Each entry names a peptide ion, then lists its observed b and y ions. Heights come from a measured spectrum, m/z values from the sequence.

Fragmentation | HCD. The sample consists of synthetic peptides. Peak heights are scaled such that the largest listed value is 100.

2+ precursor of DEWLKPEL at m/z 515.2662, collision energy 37
[132.102,13.0] "y1"
[245.077,21.0] "b2"
[261.145,5.0] "y2"
[358.197,100.0] "y3"
[431.156,9.0] "b3"
[486.292,37.0] "y4"
[599.376,12.0] "y5"
[785.456,4.0] "y6"

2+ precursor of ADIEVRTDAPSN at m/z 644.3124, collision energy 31
[133.061,30.0] "y1"
[187.071,9.0] "b2"
[220.093,16.0] "y2"
[300.155,8.0] "b3"
[317.146,84.0] "y3"
[388.183,7.0] "y4"
[429.198,8.0] "b4"
[450.725,3.0] "b8++"
[486.243,2.0] "b9++"
[534.770,3.0] "b10++"
[684.367,6.0] "b6"
[760.358,17.0] "y7"
[785.415,18.0] "b7"
[859.427,24.0] "y8"
[900.442,57.0] "b8"
[971.479,100.0] "b9"
[988.469,25.0] "y9"
[1101.553,5.0] "y10"
[1155.564,17.0] "b11"

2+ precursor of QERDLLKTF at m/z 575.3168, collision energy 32
[166.086,39.0] "y1"
[267.134,43.0] "y2"
[395.229,15.0] "y3"
[442.253,6.0] "b7++"
[492.777,63.0] "b8++"
[529.237,17.0] "b4"
[642.321,26.0] "b5"
[755.405,100.0] "b6"
[883.500,83.0] "b7"

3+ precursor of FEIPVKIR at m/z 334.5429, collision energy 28
[175.119,7.0] "y1"
[277.118,12.0] "b2"
[288.203,12.0] "y2"
[306.713,100.0] "y5++"
[363.255,6.0] "y6++"
[390.202,4.0] "b3"
[416.298,41.0] "y3"
[427.777,2.0] "y7++"
[487.255,1.0] "b4"
[515.366,22.0] "y4"
[612.419,80.0] "y5"

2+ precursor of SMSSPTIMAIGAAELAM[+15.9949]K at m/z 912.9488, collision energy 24
[147.113,6.0] "y1"
[219.080,21.0] "b2"
[294.148,11.0] "y2"
[306.112,8.0] "b3"
[365.185,14.0] "y3"
[393.144,7.0] "b4"
[478.269,16.0] "y4"
[591.244,10.0] "b6"
[607.312,11.0] "y5"
[678.349,19.0] "y6"
[704.328,14.0] "b7"
[716.881,100.0] "y14++"
[749.386,19.0] "y7"
[760.397,18.0] "y15++"
[803.913,9.0] "y16++"
[806.408,99.0] "y8"
[835.369,8.0] "b8"
[906.406,15.0] "b9"
[919.492,45.0] "y9"
[990.529,67.0] "y10"
[1019.490,13.0] "b10"
[1076.511,5.0] "b11"
[1121.569,95.0] "y11"
[1234.653,19.0] "y12"
[1335.701,10.0] "y13"
[1347.628,7.0] "b14"
[1432.754,67.0] "y14"
[1519.786,6.0] "y15"

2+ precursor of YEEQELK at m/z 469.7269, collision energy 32
[147.113,23.0] "y1"
[260.197,37.0] "y2"
[293.113,39.0] "b2"
[389.239,13.0] "y3"
[422.156,3.0] "b3"
[517.298,16.0] "y4"
[550.214,2.0] "b4"
[646.341,100.0] "y5"
[679.257,3.0] "b5"
[775.383,95.0] "y6"

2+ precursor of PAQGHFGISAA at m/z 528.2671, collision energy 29
[161.092,37.6] "y2"
[169.097,49.5] "b2"
[248.124,35.5] "y3"
[297.156,22.6] "b3"
[348.167,52.7] "b7++"
[404.709,34.4] "b8++"
[448.225,100.0] "b9++"
[483.743,43.0] "b10++"
[638.305,31.2] "b6"
[695.326,29.0] "b7"
[808.410,55.9] "b8"
[887.437,32.3] "y9"
[895.442,22.6] "b9"
[958.474,23.7] "y10"

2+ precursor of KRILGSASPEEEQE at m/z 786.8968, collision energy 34
[148.060,25.0] "y1"
[276.119,37.0] "y2"
[285.203,12.0] "b2"
[405.162,4.0] "y3"
[407.251,7.0] "b8++"
[455.777,11.0] "b9++"
[511.371,22.0] "b4"
[520.298,26.0] "b10++"
[568.393,11.0] "b5"
[584.820,49.0] "b11++"
[649.341,46.0] "b12++"
[655.425,8.0] "b6"
[713.370,26.0] "b13++"
[726.462,36.0] "b7"
[760.300,31.0] "y6"
[813.494,100.0] "b8"
[847.332,4.0] "y7"
[1039.589,54.0] "b10"
[1168.632,52.0] "b11"
[1297.675,44.0] "b12"

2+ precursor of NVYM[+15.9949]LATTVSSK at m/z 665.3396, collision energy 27
[147.113,4.0] "y1"
[214.119,54.0] "b2"
[234.145,6.0] "y2"
[321.177,21.0] "y3"
[377.182,22.0] "b3"
[420.245,7.0] "y4"
[477.252,6.0] "y9++"
[521.293,11.0] "y5"
[524.217,17.0] "b4"
[558.784,70.0] "y10++"
[608.318,3.0] "y11++"
[622.341,27.0] "y6"
[637.301,7.0] "b5"
[693.378,50.0] "y7"
[708.339,4.0] "b6"
[806.462,64.0] "y8"
[809.386,2.0] "b7"
[953.497,46.0] "y9"
[1116.561,100.0] "y10"

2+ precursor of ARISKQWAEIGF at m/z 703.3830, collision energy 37
[166.086,86.0] "y1"
[223.108,60.0] "y2"
[228.146,27.0] "b2"
[336.192,12.0] "y3"
[341.230,16.0] "b3"
[342.711,26.0] "b6++"
[428.262,51.0] "b4"
[435.751,19.0] "b7++"
[471.269,33.0] "b8++"
[535.791,39.0] "b9++"
[536.271,30.0] "y5"
[556.357,78.0] "b5"
[592.333,15.0] "b10++"
[684.415,88.0] "b6"
[870.494,33.0] "b7"
[941.532,41.0] "b8"
[1070.574,100.0] "b9"

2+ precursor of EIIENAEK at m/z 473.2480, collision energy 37
[147.113,46.0] "y1"
[243.134,61.0] "b2"
[276.155,49.0] "y2"
[347.193,64.0] "y3"
[352.185,3.0] "y6++"
[356.218,2.0] "b3"
[461.235,77.0] "y4"
[590.278,100.0] "y5"
[703.362,71.0] "y6"
[816.446,2.0] "y7"

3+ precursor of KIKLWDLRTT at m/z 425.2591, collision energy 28
[120.066,8.1] "y1"
[221.113,3.2] "y2"
[242.186,30.6] "b2"
[245.653,3.2] "y4++"
[303.166,1.6] "y5++"
[335.226,6.5] "b5++"
[370.281,3.2] "b3"
[377.214,25.8] "y3"
[392.739,8.1] "b6++"
[396.206,4.8] "y6++"
[452.748,1.6] "y7++"
[483.365,4.8] "b4"
[490.298,93.6] "y4"
[516.795,58.1] "y8++"
[573.338,88.7] "y9++"
[605.325,100.0] "y5"
[791.405,32.3] "y6"
[904.489,37.1] "y7"

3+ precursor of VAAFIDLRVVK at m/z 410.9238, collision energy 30
[147.113,29.0] "y1"
[171.113,54.0] "b2"
[242.150,8.0] "b3"
[246.181,8.0] "y2"
[307.721,34.0] "y5++"
[345.250,4.0] "y3"
[365.235,5.0] "y6++"
[389.218,1.0] "b4"
[421.777,33.0] "y7++"
[495.311,59.0] "y8++"
[501.351,9.0] "y4"
[530.829,51.0] "y9++"
[566.348,34.0] "y10++"
[614.435,59.0] "y5"
[729.462,100.0] "y6"
[842.546,64.0] "y7"
[985.583,5.0] "b9"
[989.614,15.0] "y8"
[1060.651,1.0] "y9"

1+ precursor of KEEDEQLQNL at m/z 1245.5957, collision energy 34
[132.102,1.0] "y1"
[246.145,6.0] "y2"
[258.145,10.0] "b2"
[374.203,14.0] "y3"
[387.187,25.0] "b3"
[487.287,4.0] "y4"
[502.214,57.0] "b4"
[631.257,47.0] "b5"
[759.316,81.0] "b6"
[872.400,100.0] "b7"
[1000.458,60.0] "b8"
[1114.501,26.0] "b9"